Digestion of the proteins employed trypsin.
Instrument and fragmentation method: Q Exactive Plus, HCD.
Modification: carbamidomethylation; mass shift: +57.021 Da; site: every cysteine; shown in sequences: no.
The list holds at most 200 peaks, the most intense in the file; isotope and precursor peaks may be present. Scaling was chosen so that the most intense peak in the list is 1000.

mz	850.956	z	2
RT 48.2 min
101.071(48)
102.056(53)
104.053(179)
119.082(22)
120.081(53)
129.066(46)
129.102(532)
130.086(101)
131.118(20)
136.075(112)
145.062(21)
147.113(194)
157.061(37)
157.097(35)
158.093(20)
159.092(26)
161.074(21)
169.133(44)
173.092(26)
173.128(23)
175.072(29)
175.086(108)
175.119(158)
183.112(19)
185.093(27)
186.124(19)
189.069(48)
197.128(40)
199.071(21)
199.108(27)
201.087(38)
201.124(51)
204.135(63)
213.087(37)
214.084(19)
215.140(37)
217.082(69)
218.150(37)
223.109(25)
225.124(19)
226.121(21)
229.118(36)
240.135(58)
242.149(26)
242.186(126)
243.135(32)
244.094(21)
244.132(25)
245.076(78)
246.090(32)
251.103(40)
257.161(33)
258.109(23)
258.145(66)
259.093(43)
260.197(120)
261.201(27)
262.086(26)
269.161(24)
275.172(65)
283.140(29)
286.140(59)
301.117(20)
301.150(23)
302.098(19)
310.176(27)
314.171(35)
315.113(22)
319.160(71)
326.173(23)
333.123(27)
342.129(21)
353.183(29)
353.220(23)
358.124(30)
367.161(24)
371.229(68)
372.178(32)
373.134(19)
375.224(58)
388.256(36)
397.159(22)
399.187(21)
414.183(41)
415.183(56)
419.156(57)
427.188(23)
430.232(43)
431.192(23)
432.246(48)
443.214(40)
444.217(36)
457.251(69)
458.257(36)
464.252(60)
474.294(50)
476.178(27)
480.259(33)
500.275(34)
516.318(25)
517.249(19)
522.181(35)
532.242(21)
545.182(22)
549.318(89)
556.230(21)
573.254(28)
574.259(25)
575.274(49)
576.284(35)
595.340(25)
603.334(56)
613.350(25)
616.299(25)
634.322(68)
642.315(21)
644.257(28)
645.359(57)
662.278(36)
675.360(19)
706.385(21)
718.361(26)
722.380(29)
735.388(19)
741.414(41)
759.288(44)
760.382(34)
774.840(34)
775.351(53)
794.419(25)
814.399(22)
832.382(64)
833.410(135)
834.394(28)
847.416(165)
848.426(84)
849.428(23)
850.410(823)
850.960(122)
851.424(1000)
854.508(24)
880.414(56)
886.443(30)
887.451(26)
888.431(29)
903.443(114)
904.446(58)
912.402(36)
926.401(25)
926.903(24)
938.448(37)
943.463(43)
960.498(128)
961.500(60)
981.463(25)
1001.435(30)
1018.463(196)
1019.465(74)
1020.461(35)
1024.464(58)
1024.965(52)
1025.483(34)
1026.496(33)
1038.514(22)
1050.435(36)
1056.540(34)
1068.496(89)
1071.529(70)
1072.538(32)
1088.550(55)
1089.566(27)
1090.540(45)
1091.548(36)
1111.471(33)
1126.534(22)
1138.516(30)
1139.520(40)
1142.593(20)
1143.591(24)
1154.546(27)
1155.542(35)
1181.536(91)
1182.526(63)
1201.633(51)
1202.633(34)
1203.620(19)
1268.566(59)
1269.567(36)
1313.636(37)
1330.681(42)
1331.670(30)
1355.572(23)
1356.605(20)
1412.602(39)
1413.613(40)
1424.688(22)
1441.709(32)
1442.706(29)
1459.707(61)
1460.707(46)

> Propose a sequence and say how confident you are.
LKEELQLSDEQLQK [99%]

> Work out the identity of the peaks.
y1-H2O (129.102), y1 (147.113), y7 (847.416), y8 (960.498), b2 (242.186), precursor 2+ (850.960), y1-NH3 (130.086), y7 iso1 (848.426), y9-NH3 (1071.529), b3 (371.229), y2-NH3 (258.145), y2 (275.172), y12 (1459.707), y8 iso1 (961.500), y5 (645.359), y9 (1088.550), immonium E (102.056), y10 (1201.633), immonium Q (101.071), y12 iso1 (1460.707), y8-NH3 (943.463), y11 (1330.681), b6 (741.414), b11 (1313.636), y3 (388.256), y6 (760.382), y10 iso1 (1202.633), b9 (1056.540), b4 (500.275), y2-H2O (257.161), y9-NH3 iso1 (1072.538), EEL internal (372.178), y12-H2O (1441.709), y12-H2O iso1 (1442.706), b5-H2O (595.340), b5 (613.350), y13 2+ (794.419), y4 (516.318), b7 (854.508), b3-H2O (353.220), y7 iso2 (849.428), DEQ internal (373.134)